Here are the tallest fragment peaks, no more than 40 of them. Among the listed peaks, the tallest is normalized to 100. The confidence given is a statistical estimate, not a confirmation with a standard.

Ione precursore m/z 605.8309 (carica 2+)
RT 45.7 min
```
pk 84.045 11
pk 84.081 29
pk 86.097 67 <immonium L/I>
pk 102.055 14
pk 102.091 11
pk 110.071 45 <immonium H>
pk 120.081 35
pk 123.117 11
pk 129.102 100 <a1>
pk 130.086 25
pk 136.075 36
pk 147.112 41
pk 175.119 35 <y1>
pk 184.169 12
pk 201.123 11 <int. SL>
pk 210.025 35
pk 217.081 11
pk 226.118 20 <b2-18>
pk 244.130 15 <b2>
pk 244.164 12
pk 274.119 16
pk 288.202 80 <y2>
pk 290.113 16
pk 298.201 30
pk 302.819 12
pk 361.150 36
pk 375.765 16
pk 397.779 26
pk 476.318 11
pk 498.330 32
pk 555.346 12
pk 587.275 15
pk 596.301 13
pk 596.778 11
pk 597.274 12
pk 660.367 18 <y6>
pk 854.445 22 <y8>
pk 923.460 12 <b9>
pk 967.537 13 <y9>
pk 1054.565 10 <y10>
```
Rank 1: (cam)-VSLGHSVADLR
Match probability: 80%

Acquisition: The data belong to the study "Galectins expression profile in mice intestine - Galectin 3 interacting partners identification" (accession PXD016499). Sample species: Mus musculus. Sample details: strain: C57BL/6; material: jejunum enterocytes. The proteins underwent trypsin digestion. The method of fragmentation was HCD.